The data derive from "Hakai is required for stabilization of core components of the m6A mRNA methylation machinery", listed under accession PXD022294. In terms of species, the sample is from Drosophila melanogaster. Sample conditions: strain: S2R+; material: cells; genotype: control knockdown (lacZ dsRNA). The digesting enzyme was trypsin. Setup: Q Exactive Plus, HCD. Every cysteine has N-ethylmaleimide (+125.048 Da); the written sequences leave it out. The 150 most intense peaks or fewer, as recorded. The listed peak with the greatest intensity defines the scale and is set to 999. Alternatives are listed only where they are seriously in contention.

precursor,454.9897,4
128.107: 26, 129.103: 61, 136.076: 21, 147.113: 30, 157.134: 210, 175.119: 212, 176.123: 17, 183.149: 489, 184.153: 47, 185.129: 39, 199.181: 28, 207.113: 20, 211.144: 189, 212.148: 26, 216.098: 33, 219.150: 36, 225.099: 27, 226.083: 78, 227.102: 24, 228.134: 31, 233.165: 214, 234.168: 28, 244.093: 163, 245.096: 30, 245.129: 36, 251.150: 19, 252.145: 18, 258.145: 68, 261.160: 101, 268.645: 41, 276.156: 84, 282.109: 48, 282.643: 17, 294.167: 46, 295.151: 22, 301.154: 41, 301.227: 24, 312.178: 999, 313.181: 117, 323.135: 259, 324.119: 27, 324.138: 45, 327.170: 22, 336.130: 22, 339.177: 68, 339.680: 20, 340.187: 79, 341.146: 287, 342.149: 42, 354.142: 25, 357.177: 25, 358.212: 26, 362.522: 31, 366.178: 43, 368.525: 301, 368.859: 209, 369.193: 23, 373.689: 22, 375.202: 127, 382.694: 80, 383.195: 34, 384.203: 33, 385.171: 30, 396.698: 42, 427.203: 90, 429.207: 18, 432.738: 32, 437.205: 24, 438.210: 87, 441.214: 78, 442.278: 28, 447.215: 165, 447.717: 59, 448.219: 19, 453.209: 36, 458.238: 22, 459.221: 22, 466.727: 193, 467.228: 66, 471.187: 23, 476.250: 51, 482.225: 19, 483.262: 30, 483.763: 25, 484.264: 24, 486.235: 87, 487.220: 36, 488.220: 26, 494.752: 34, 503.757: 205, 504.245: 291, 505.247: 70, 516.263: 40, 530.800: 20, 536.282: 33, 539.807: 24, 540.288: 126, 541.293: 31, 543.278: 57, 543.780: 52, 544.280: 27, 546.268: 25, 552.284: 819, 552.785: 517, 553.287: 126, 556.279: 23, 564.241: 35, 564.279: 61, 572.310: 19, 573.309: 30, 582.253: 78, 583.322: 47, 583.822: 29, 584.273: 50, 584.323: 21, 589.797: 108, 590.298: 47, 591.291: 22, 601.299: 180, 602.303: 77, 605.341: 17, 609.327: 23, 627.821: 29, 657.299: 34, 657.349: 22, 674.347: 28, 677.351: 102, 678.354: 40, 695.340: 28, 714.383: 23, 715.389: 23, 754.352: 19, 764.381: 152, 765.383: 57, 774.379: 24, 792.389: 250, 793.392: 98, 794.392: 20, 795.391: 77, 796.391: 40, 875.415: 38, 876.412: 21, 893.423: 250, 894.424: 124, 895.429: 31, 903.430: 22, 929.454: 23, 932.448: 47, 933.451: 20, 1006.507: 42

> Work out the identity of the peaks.
175.119 (y1), 312.178 (y2), 427.203 (y3), 540.288 (y4), 677.351 (y5), 339.177 (y5 2+), 764.381 (y6), 382.694 (y6 2+), 893.423 (y7), 447.215 (y7 2+), 1006.507 (y8), 503.757 (y8 2+), 552.284 (y9 2+), 368.525 (y9 3+), 657.349 (y11 2+), 261.160 (b2), 375.202 (b3), 504.245 (b4), 601.299 (b5), 714.383 (b6), 294.167 (y2-H2O), 295.151 (y2-NH3), 373.689 (y6-H2O 2+), 875.415 (y7-H2O), 438.210 (y7-H2O 2+), 494.752 (y8-H2O 2+), 543.278 (y9-H2O 2+), 486.235 (b4-H2O), 487.220 (b4-NH3), 584.273 (b5-NH3), 233.165 (a2), 476.250 (a4), 183.149 (int(PL-CO)), 211.144 (int(PL)), 216.098 (int(NE-CO)), 225.099 (int(SH)), 226.083 (int(NE-H2O)), 227.102 (int(EP)), 228.134 (int(IN)), 244.093 (int(NE)), 251.150 (int(HL)), 323.135 (int(NEP-H2O)), 336.130 (int(ESH-H2O)), 340.187 (int(EPL)), 341.146 (int(NEP)), 354.142 (int(ESH)), 357.177 (int(INE)), 366.178 (int(HLD)), 453.209 (int(SHLD)), 467.228 (int(IESH)), 564.279 (int(PIESH)), 176.123 (y1 iso1), 184.153 (int(PL-CO) iso1), 212.148 (int(PL) iso1), 234.168 (a2 iso1), 245.096 (int(NE) iso1), 313.181 (y2 iso1), 324.138 (int(NEP-H2O) iso1), 339.680 (y5 2+ iso1), 342.149 (int(NEP) iso1), 368.859 (y9 3+ iso1), 369.193 (y9 3+ iso2), 383.195 (y6 2+ iso1), 447.717 (y7 2+ iso1), 448.219 (y7 2+ iso2), 505.247 (b4 iso1), 541.293 (y4 iso1), 543.780 (y9-H2O 2+ iso1), 544.280 (y9-H2O 2+ iso2), 552.785 (y9 2+ iso1), 553.287 (y9 2+ iso2), 602.303 (b5 iso1), 678.354 (y5 iso1), 765.383 (y6 iso1), 876.412 (y7-H2O iso1), 894.424 (y7 iso1), 895.429 (y7 iso2)

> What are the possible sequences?
FINEPLPIESHLDHR
Assignment confidence: very high, 99%

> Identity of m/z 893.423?
The signal at m/z 893.423 is annotated y7: the last 7 residues (ESHLDHR), charge 1+.

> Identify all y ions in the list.
y1, y2, y3, y4, y5, y6, y7, y8, y9 and y11.